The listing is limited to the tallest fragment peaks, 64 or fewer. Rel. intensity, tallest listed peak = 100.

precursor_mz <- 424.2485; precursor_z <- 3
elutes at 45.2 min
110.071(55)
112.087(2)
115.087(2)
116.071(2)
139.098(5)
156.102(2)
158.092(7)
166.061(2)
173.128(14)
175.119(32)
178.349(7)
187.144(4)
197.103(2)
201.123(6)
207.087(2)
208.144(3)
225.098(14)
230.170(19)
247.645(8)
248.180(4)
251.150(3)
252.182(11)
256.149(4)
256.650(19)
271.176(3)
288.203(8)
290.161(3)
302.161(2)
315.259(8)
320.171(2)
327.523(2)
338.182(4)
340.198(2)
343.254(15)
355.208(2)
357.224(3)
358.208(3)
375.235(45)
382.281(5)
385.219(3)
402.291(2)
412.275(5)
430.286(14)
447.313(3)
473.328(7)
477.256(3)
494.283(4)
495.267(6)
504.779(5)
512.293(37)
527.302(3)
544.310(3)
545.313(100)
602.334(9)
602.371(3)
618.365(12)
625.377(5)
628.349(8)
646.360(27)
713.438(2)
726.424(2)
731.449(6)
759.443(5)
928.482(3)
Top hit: (+229.16)-LSDTLHSLR
Probability correct: 0.99
Modified residues: a TMT 6/10/11-plex tag on the N-terminus
Elemental formula: C52[13C]4H96N15[15N]O17
Precursor mass error: -0.6 ppm
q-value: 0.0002
Observed mass: 1269.724 Da
Order not fixed by the main ion series: none
Ions assigned: imm H at 110.071, imm R-NH3 at 112.087, y(1)-NH3 at 158.092, SL-CO internal at 173.128, y(1) at 175.119, HS-CO internal at 197.103, SL internal at 201.123, HS-H2O internal at 207.087, HS internal at 225.098, tag ion at 230.170, y(4)-H2O²⁺ at 247.645, LH internal at 251.150, y(4)²⁺ at 256.650, y(2)-NH3 at 271.176, y(2) at 288.203, a(1) at 315.259, LHS-H2O internal at 320.171, LHS internal at 338.182, b(1) at 343.254, y(3)-H2O at 357.224, y(3)-NH3 at 358.208, y(3) at 375.235, a(2) at 402.291, b(2)-H2O at 412.275, b(2) at 430.286, y(4)-H2O at 494.283, y(4)-NH3 at 495.267, y(4) at 512.293, b(3)-H2O at 527.302, b(3) at 545.313, a(4) at 618.365, y(5) at 625.377, b(4)-H2O at 628.349, b(4) at 646.360, y(6) at 726.424, a(5) at 731.449, b(5) at 759.443, y(8) at 928.482

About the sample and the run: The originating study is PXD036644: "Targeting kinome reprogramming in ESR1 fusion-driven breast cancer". Species in the dataset: Homo sapiens and Mus musculus. Conditions of this sample: material: patient-derived xenograft tumor; clinical group: ER-positive breast cancer; fraction: 05. The enzyme used for digestion was trypsin. The instrument in this experiment was LTQ Orbitrap; ions were fragmented by HCD.